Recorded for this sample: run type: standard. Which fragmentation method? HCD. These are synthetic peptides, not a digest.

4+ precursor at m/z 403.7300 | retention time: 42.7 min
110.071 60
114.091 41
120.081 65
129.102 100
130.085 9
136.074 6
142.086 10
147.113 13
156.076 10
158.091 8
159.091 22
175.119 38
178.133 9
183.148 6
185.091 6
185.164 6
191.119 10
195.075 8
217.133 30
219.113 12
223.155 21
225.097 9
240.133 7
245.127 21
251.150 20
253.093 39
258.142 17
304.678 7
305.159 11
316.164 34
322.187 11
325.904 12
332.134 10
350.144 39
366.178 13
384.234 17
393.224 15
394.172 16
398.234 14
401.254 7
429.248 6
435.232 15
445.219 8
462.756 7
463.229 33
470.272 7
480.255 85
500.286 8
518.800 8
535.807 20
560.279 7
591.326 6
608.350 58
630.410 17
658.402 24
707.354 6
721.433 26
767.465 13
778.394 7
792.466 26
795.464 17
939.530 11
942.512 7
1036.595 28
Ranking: {"IPDHLPFALKSAFR": 0.99}
Mass error: -1.5 ppm
Bond coverage: 10 of 13
Measured neutral mass: 1610.891 Da
Order taken from the database: I1-H4
Fragment assignments:
110.071 60 immonium H
114.091 41 ?
120.081 65 immonium F
129.102 100 ?
130.085 9 ?
136.074 6 ?
142.086 10 ?
147.113 13 ?
156.076 10 ?
158.091 8 y1-NH3
159.091 22 ?
175.119 38 y1
178.133 9 ?
183.148 6 a2
185.091 6 ?
185.164 6 ?
191.119 10 internal FA-CO
195.075 8 ?
217.133 30 internal PF-CO
219.113 12 internal FA
223.155 21 internal HL-CO
225.097 9 internal DH-CO
240.133 7 ?
245.127 21 internal PF
251.150 20 internal HL
253.093 39 internal DH
258.142 17 ?
304.678 7 y5++
305.159 11 y2-NH3
316.164 34 internal PFA
322.187 11 y2
325.904 12 ?
332.134 10 ?
350.144 39 internal PDH
366.178 13 internal DHL
384.234 17 ?
393.224 15 y3
394.172 16 ?
398.234 14 ?
401.254 7 ?
429.248 6 internal LPFA
435.232 15 a4
445.219 8 b4-H2O
462.756 7 ?
463.229 33 b4
470.272 7 y8++
480.255 85 y4
500.286 8 ?
518.800 8 y9++
535.807 20 ?
560.279 7 internal PDHLP
591.326 6 y5-NH3
608.350 58 y5
630.410 17 ?
658.402 24 ?
707.354 6 internal PDHLPF
721.433 26 y6
767.465 13 ?
778.394 7 ?
792.466 26 y7
795.464 17 ?
939.530 11 y8
942.512 7 ?
1036.595 28 y9